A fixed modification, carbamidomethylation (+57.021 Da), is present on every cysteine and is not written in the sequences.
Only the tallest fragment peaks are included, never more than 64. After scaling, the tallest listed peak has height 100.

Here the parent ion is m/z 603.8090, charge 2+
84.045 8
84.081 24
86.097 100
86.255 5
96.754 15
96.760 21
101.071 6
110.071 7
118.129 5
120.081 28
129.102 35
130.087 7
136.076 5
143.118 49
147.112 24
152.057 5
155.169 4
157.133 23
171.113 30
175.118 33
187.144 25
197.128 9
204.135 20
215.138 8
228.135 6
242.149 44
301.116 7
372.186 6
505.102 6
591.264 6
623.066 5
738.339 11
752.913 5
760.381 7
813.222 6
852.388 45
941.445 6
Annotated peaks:
175.118 → y1
591.264 → y5
738.339 → y6
852.388 → y7
171.113 → b2
242.149 → b3
143.118 → a2
228.135 → internal IN
86.097 → L/I immonium
120.081 → F immonium
First choice: GIAINFVDSDR
Probability: 99%
Alternatives: -
PTMs: none | Elemental formula: C52H83N15O18 | Precursor mass error: -0.5 ppm | Matched intensity: 54% | Backbone bonds with an ion: 6 of 10 | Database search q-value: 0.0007 | Precursor neutral mass: 1205.603 Da | Order not shown by the fragments: G1-I2, V7-D10

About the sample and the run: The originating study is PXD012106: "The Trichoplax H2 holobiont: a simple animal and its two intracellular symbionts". organism=Trichoplax sp. H2. Recorded for this sample: material: whole animals. Peptides were generated by digestion with trypsin. Recorded with HCD fragmentation (instrument: Q Exactive).